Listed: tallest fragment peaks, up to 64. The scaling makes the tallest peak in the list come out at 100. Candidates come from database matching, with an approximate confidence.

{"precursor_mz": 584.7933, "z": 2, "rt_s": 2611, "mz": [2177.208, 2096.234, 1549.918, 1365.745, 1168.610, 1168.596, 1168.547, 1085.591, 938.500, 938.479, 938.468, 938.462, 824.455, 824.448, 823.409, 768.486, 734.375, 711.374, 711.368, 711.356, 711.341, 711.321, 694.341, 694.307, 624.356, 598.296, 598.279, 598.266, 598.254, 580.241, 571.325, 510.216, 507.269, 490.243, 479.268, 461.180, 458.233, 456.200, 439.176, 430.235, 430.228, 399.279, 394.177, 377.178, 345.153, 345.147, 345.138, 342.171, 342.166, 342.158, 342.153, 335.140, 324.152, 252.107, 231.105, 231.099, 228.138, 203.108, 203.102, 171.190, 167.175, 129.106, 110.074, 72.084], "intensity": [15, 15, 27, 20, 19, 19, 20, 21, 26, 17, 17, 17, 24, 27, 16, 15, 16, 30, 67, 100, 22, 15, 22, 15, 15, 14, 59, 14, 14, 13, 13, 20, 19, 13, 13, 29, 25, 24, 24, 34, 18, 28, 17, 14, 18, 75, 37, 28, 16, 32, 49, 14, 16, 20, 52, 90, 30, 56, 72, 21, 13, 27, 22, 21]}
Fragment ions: 711.356 is y6 | 231.099 is b2 | 203.102 is a2 | 598.279 is y5 | 345.138 is b3 | 430.235 is a4 | 342.158 is y2 | 824.448 is y7 | 458.233 is b4 | 456.200 is y3 | 439.176 is y3-NH3 | 694.341 is y6-NH3 | 110.074 is imm(H) | 510.216 is y4-NH3 | 938.479 is y8
Putative IDs:
1. TENIIAANHW: 0.99
Calculated monoisotopic mass: 1167.5673 Da
Matched intensity: 35%
Cleavages seen: 6 of 9
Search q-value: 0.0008
Protein's organism: Homo sapiens
Neutral mass: 1167.572 Da
Order not shown by the fragments: T1-E2, H9-W10

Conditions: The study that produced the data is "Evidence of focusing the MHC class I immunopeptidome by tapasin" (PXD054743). The origin of the sample is Homo sapiens. Conditions of this sample: strain: LCL 721.220; material: B-lymphoblast cell line; genotype: HLA-B*44:02 with tapasin; extract: MHC class I immunoaffinity purified peptides, acid eluted; fraction: 8. No protease was added before measurement. Acquisition was done on TripleTOF 5600.